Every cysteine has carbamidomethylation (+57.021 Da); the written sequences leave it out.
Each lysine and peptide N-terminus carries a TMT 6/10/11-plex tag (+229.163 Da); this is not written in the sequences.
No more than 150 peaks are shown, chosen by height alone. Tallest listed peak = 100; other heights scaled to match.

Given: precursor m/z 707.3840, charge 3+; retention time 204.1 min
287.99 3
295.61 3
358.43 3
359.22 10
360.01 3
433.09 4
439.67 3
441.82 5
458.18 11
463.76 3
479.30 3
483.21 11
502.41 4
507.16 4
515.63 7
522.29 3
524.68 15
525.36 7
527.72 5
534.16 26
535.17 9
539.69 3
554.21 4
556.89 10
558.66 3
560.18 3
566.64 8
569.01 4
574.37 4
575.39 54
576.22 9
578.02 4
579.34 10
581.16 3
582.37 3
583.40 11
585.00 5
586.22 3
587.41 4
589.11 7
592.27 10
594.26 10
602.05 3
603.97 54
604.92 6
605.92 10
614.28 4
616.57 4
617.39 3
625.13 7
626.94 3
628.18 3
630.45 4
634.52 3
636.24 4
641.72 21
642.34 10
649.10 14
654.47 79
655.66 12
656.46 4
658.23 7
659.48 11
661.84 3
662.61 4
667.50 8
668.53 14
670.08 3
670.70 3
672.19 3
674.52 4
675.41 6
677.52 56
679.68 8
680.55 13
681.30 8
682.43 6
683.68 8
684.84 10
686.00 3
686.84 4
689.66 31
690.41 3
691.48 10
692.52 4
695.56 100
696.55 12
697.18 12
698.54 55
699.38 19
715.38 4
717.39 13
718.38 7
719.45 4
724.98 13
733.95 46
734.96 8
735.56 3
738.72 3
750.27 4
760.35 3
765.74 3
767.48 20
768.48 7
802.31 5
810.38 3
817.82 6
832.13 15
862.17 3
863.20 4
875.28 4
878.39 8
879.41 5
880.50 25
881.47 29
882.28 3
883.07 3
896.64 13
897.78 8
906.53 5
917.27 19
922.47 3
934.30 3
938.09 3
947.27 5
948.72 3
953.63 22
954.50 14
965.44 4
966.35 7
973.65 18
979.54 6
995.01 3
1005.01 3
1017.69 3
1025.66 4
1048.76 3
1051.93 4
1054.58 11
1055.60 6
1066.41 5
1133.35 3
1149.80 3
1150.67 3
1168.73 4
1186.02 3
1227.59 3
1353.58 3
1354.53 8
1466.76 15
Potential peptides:
* SDFGLESTTGEIPVVAIR, probability 99%
Modified residues: only the fixed ones
Chemical formula: C91[13C]4H155N22[15N]O31
Calculated mass: 2119.1364 Da
Precursor error: -2.9 ppm
Explained intensity: 39%
Cleavages seen: 12 of 17
Source protein: Protein disulfide-isomerase A3 (Pdia3, P11598)
Protein positions: 312-329
Organism: Rattus norvegicus
Measured neutral mass: 2119.130 Da
Residues whose order the peaks leave open: S1-F3, G4-E6, P13-V14
Peaks accounted for:
654.47	y6
677.52	b11(2+)
603.97	b10-H2O(2+)
575.39	b9-H2O(2+)
733.95	b12(2+)
881.47	b15(2+)
953.63	y9
767.48	y7
917.27	b16(2+)
973.65	b17(2+)
1466.76	b12
832.13	b14(2+)
954.50	y9+i
668.53	b11-H2O(2+)
896.64	y8
724.98	b12-H2O(2+)
655.66	y6+i
1054.58	y10
359.22	y3
579.34	b3
897.78	y8+i
878.39	b6
768.48	y7+i
1055.60	y10+i
879.41	b6+i
965.44	b7
1353.58	b11

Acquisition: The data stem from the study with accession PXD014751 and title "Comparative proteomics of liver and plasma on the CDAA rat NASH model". Source species: Rattus norvegicus. Sample conditions: strain: Han Wistar (RjHan:WI); time: 12 weeks on diet; diet: CDAA and CSAA animals mixed in one TMT plex. Digestion was done with trypsin. The instrument was Orbitrap Fusion Lumos, and the fragmentation method was CID. Expect fragment mass errors of up to 0.5 m/z.